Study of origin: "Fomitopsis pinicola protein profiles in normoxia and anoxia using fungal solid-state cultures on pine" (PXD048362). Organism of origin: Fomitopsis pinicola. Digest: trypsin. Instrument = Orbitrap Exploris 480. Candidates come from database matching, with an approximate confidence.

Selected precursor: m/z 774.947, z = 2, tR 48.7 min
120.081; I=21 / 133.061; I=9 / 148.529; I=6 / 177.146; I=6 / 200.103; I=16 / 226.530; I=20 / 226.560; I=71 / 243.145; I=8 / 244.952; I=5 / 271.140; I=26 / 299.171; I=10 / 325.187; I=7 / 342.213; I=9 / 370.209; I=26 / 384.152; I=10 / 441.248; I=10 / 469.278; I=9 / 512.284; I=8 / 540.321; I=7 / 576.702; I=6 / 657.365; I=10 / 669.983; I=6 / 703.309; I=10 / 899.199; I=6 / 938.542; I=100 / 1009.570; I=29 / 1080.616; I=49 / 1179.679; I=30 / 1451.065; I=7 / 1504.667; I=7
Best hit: AGAAVVAAPIAPSQVAR, 90%
Cleavages seen: 7 of 16
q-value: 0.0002
Protein match: Sulfate adenylyltransferase (MET3, S8FH60)
Protein positions: 469-485
Precursor neutral mass: 1547.879 Da
Order not fixed by the main ion series: A1-A3, P9-A11, P12-R17
Explained peaks: 200.103 -> b3 | 243.145 -> a4 | 271.140 -> b4 | 299.171 -> QVA internal | 342.213 -> a5 | 370.209 -> b5 | 469.278 -> b6 | 540.321 -> b7 | 657.365 -> y6 | 938.542 -> y9 | 1009.570 -> y10 | 1080.616 -> y11 | 1179.679 -> y12